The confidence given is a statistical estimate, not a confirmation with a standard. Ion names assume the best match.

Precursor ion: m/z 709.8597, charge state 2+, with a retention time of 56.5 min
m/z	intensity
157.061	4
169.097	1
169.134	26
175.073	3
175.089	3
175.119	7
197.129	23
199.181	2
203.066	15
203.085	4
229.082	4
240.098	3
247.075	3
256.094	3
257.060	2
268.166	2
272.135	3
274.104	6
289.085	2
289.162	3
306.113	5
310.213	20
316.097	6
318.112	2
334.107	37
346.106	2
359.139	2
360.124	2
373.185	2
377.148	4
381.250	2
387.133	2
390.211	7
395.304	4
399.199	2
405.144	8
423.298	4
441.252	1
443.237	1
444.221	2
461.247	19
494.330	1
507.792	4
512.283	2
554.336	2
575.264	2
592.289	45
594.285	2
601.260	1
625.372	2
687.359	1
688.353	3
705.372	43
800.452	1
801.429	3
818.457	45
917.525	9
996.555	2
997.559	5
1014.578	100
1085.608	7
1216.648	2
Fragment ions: 1014.578: y9, 592.289: y5, 818.457: y7, 705.372: y6, 334.107: b3, 169.134: internal PV-CO, 197.129: internal PV, 310.213: internal PVL, 461.247: y4, 203.066: b2, 917.525: y8, 405.144: b4, 1085.608: y10, 390.211: y3, 175.119: y1, 316.097: b3-H2O, 306.113: a3, 997.559: y9-NH3, 423.298: internal PVLI, 203.085: internal MA, 377.148: a4, 507.792: y9^2+, 175.089: internal MA-CO, 289.162: y2, 175.073: a2, 272.135: y2-NH3, 247.075: internal DM, 801.429: y7-NH3, 387.133: b4-H2O, 575.264: y5-NH3, 318.112: internal DMA, 381.250: internal APVL, 444.221: y4-NH3, 268.166: internal APV, 1216.648: y11, 554.336: internal PVLIM, 625.372: internal PVLIMA, 373.185: y3-NH3, 687.359: y6-H2O, 800.452: y7-H2O, 443.237: y4-H2O, 169.097: internal AP, 601.260: b6
Peptide: SDMAPVLIMATNR
Confidence in the match: 0.99
Elemental formula: C59H103N17O19S2
Calculated monoisotopic mass: 1417.7058 Da
Mass error: -0.6 ppm
Cleavages seen: 11 of 12
From protein: RuvB-like 2 (RUVBL2, Q9Y230)
Location: 318-330
Order taken from the database: S1-D2

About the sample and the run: Material from Homo sapiens was analysed. How were the ions fragmented? By HCD.